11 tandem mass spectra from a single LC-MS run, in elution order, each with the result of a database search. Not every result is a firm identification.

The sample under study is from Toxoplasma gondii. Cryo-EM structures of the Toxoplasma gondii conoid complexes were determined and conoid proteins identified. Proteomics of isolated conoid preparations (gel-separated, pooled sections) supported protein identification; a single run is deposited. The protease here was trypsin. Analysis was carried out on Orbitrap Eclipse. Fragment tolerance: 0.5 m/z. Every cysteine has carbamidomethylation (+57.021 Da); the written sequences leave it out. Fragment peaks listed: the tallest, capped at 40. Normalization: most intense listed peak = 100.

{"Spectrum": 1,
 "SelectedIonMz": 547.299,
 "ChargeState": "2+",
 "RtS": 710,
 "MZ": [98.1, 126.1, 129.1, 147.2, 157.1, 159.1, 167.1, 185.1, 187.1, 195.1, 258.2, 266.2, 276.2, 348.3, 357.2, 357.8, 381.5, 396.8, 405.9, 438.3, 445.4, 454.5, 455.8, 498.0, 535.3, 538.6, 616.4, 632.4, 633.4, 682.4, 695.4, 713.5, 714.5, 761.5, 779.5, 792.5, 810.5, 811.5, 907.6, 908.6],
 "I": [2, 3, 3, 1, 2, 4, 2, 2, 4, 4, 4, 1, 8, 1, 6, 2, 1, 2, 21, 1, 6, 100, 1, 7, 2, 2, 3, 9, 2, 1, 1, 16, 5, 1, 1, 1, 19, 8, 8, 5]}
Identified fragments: 147.2 = y1 +K | 276.2 = y2 +E | 616.4 = y5 +PKD | 713.5 = y6 +P | 357.2 = y6²⁺ | 810.5 = y7 +P | 405.9 = y7²⁺ | 907.6 = y8 +P | 454.5 = y8²⁺ | 498.0 = y9²⁺ +S | 187.1 = b2 +VS | 129.1 = y1-H2O | 258.2 = y2-H2O | 792.5 = y7-H2O | 396.8 = y7-H2O²⁺ | 445.4 = y8-H2O²⁺ | 159.1 = a2 | 538.6 = p-H2O²⁺ | 714.5 = y6 M+1 | 811.5 = y7 M+1 | 908.6 = y8 M+1
Candidates:
#1 VSPPPPKDEK [high, 99%]

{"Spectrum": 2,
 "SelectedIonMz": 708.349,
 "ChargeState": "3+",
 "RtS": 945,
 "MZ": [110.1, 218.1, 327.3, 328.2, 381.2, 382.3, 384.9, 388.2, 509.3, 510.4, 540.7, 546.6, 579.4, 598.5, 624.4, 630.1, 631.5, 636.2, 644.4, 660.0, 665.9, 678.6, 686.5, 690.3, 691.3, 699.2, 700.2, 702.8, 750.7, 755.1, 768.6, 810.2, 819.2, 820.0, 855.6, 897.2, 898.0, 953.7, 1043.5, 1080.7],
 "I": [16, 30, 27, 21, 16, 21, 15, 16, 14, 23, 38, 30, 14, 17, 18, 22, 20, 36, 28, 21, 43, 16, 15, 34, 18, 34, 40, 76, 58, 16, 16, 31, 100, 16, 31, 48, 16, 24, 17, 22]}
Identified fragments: 631.5 = y5 | 768.6 = y6 +H | 384.9 = y6²⁺ | 855.6 = y7 +S | 1080.7 = y9 +PQ | 700.2 = y12²⁺ +ASC | 750.7 = y13²⁺ +T | 819.2 = y14²⁺ +H | 546.6 = y14³⁺ | 579.4 = y15³⁺ +V | 897.2 = y16²⁺ +G | 598.5 = y16³⁺ | 953.7 = y17²⁺ +L | 636.2 = y17³⁺ | 218.1 = b2 +GC | 388.2 = b4 +LG | 624.4 = b6 +VH | 1043.5 = b10 | 678.6 = b13²⁺ +PQS | 660.0 = b18³⁺ | 702.8 = p-H2O³⁺ | 110.1 = immonium H
Candidates:
#1 GCLGVHTASCPQSHNTLRK [high, 99%]

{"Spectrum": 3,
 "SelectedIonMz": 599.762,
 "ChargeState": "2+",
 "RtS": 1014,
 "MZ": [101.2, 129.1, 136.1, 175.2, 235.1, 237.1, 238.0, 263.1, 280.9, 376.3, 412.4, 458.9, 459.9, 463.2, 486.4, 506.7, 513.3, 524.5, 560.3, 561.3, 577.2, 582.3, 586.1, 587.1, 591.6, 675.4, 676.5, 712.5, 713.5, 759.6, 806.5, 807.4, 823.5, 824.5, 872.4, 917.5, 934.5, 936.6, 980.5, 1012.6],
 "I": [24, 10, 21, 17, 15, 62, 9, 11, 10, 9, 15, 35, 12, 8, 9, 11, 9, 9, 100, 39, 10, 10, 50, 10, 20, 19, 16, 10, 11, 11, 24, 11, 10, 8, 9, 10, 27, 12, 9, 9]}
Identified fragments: 175.2 = y1 +R | 463.2 = y4 +SNS | 560.3 = y5 +P | 280.9 = y5²⁺ | 675.4 = y6 +D | 806.5 = y7 +M | 934.5 = y8 +Q | 524.5 = b4 | 823.5 = b7 +DPS | 917.5 = y8-NH3 | 458.9 = y8-H2O²⁺ | 237.1 = a2 | 376.3 = y3 or b3-NH3 | 136.1 = immonium Y | 561.3 = y5 M+1 | 807.4 = y7 M+1
Candidates:
#1 TYQMDPSNSR [high, 99%]

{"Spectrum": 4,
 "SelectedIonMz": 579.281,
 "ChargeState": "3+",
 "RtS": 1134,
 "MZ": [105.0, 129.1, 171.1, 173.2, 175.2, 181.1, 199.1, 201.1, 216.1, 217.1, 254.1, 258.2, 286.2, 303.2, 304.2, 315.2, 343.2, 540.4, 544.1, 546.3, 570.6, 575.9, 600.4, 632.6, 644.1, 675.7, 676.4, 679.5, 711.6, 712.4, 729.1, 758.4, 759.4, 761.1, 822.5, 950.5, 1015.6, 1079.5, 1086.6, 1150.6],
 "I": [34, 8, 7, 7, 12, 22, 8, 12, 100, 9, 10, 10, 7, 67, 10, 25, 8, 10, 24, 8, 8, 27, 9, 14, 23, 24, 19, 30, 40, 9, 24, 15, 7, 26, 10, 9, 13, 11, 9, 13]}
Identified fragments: 175.2 = y1 +R | 303.2 = y2 +Q | 546.3 = y4 +KD | 822.5 = y6 +M(+15.99)E | 950.5 = y7 +Q | 1079.5 = y8 +E | 540.4 = y8²⁺ | 1150.6 = y9 +A | 575.9 = y9²⁺ | 632.6 = y10²⁺ +L | 675.7 = y11²⁺ +S | 711.6 = y12²⁺ +A | 761.1 = y13²⁺ +V | 216.1 = b2 +SQ | 315.2 = b3 +V | 286.2 = y2-NH3 | 199.1 = b2-NH3
Candidates:
#1 SQVASLAEQM(+15.99)EKDQR [high, 99%]

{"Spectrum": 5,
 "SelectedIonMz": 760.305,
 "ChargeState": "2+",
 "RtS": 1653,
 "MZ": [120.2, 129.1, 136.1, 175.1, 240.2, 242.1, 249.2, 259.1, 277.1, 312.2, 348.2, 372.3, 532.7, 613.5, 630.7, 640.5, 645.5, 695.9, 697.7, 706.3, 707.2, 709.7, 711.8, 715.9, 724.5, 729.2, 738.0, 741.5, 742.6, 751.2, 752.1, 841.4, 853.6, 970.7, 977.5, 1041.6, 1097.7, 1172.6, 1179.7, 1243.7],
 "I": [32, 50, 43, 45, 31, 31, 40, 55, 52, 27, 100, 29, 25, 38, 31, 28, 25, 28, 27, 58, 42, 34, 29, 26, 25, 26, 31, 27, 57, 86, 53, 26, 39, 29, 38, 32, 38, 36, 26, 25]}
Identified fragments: 175.1 = y1 +R | 841.4 = y7 | 970.7 = y8 +E | 1041.6 = y9 +A | 1172.6 = y10 +M | 1243.7 = y11 +A | 277.1 = b2 +FE | 348.2 = b3 +A | 259.1 = b2-H2O | 249.2 = a2 | 751.2 = p-H2O²⁺
Candidates:
#1 FEAMAETSEDSM(+15.99)R [high, 98%]

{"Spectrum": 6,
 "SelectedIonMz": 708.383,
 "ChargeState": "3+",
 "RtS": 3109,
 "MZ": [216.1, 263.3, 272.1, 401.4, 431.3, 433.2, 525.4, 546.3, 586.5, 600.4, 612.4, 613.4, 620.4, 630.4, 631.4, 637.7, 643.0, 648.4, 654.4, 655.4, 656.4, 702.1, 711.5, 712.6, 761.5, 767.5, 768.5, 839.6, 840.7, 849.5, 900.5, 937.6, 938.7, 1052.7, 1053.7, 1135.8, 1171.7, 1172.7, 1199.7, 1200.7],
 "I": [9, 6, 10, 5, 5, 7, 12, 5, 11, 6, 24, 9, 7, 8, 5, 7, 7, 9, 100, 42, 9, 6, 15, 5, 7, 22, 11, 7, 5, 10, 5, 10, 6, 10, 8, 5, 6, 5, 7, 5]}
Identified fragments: 525.4 = y5 | 263.3 = y5²⁺ | 612.4 = y6 +S | 711.5 = y7 +V | 839.6 = y8 +Q | 216.1 = b3 +GGT | 849.5 = b9 | 1171.7 = b13 | 586.5 = b13²⁺ | 643.0 = b14²⁺ +L | 761.5 = b8-NH3 | 937.6 = b20-H2O²⁺ | 613.4 = y6 M+1 | 712.6 = y7 M+1 | 840.7 = y8 M+1 | 1172.7 = b13 M+1
Candidates:
#1 GGTQPHTVAPPAGLQVSPPVGR [fairly high, 90%]

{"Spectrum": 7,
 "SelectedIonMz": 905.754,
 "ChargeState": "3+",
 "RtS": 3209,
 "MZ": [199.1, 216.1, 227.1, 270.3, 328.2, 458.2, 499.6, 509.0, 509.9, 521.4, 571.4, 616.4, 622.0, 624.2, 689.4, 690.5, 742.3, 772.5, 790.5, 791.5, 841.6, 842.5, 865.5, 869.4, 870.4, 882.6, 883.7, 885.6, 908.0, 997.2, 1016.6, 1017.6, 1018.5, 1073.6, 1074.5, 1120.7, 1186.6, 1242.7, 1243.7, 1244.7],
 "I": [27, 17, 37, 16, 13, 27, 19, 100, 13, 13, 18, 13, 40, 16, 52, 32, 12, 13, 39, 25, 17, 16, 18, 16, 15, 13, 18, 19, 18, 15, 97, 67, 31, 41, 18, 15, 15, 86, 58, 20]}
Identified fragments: 521.4 = y5 | 689.4 = y7 +PA | 790.5 = y8 +T | 1016.6 = y10 +PE | 509.0 = y10²⁺ | 1242.7 = y12 +PE | 622.0 = y12²⁺ | 571.4 = b6 | 772.5 = y8-H2O | 270.3 = b3-H2O | 841.6 = b18-H2O²⁺ | 791.5 = y8 M+1 | 1017.6 = y10 M+1 | 1243.7 = y12 M+1
Candidates:
#1 TSVPGEASSSPTGSDLPEPETPASASEK [low, 60%]
#2 none of these [low, 40%]

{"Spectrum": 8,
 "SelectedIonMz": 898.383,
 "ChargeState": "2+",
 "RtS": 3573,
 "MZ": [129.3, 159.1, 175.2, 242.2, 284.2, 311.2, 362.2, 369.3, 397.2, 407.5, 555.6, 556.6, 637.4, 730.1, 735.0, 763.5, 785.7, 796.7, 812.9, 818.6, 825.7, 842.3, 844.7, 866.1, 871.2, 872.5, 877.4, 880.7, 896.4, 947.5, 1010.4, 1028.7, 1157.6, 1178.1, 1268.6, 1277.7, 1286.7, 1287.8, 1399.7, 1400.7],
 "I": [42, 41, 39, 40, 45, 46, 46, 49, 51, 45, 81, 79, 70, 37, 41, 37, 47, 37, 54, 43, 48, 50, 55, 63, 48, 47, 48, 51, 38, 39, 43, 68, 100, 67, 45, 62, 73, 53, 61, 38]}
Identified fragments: 362.2 = y3 +TNK | 637.4 = y5 +FQ | 947.5 = y7 +YF | 1277.7 = y10 +SEN | 129.3 = y1-H2O
Candidates:
#1 GDCSVSENYFFQTNK [fairly high, 90%]

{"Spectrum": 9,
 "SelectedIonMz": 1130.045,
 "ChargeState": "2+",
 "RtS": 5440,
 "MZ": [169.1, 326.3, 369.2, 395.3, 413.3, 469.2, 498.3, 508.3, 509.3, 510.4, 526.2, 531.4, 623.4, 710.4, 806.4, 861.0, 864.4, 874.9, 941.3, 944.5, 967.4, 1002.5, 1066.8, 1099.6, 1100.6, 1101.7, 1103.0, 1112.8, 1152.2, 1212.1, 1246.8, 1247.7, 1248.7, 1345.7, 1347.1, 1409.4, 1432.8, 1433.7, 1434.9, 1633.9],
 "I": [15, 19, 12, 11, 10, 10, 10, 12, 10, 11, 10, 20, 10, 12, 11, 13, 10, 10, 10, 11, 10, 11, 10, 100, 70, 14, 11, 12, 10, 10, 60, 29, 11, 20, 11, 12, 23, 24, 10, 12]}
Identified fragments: 531.4 = y4 | 806.4 = y6 +CD | 1002.5 = y8 +PV | 1099.6 = y9 +P | 1246.8 = y10 +F | 1345.7 = y11 +V | 1432.8 = y12 +S | 498.3 = b5 | 169.1 = b2-H2O | 1100.6 = y9 M+1 | 1247.7 = y10 M+1 | 1433.7 = y12 M+1
Candidates:
#1 SVDPVESLSVFPPVCDVCPR [fairly high, 90%]

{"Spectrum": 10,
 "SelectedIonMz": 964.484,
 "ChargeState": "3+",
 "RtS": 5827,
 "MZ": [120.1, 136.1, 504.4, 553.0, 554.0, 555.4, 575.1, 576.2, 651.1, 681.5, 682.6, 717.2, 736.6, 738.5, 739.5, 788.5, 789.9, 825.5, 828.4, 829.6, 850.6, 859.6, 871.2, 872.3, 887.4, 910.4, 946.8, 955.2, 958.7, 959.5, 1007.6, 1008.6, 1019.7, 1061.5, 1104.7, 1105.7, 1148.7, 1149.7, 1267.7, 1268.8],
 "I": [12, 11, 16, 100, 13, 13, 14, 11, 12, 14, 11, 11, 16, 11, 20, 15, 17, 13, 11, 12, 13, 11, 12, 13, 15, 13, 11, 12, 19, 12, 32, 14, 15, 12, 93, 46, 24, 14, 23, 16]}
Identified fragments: 736.6 = y7 | 1007.6 = y10 +PSS | 504.4 = y10²⁺ | 1104.7 = y11 +P | 553.0 = y11²⁺ | 1267.7 = y12 +Y | 738.5 = b6 | 1019.7 = b9 +PLA | 1148.7 = b10 +E | 575.1 = b10²⁺ | 739.5 = b13²⁺ +LDT | 958.7 = p-H2O³⁺ | 120.1 = immonium F | 136.1 = immonium Y | 1008.6 = y10 M+1 | 1105.7 = y11 M+1 | 1149.7 = b10 M+1 | 1268.8 = y12 M+1
Candidates:
#1 LVHIDCPLAELDTFYPPSSFSANVAK [fairly high, 90%]

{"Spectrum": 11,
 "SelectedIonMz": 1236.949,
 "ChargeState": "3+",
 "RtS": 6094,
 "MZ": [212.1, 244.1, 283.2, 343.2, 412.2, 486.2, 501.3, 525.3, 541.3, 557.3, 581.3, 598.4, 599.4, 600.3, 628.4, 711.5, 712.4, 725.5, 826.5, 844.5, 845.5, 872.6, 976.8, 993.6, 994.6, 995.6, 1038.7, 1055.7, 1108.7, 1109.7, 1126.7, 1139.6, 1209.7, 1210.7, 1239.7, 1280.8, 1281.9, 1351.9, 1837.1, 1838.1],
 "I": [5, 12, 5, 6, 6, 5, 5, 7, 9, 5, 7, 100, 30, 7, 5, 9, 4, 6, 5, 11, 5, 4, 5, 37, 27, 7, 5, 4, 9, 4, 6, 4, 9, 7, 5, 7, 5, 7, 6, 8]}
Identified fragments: 501.3 = y4 | 598.4 = y5 +P | 711.5 = y6 +L | 993.6 = y9 +PNA | 1108.7 = y10 +D | 1209.7 = y11 +T | 1280.8 = y12 +A | 1351.9 = y13 +A | 1837.1 = y18 | 244.1 = b2 +DQ | 343.2 = b3 +V | 872.6 = b8 | 1139.6 = b11 +GPI | 581.3 = y5-NH3 | 412.2 = b4-H2O | 525.3 = b5-H2O | 725.5 = b7-H2O | 844.5 = a8 | 599.4 = y5 M+1 | 712.4 = y6 M+1 | 994.6 = y9 M+1 | 1109.7 = y10 M+1 | 1281.9 = y12 M+1 | 1838.1 = y18 M+1
Candidates:
#1 DQVSIAEEGPIASAVEYIPTSAEAATDPNALPPQTR [fairly high, 90%]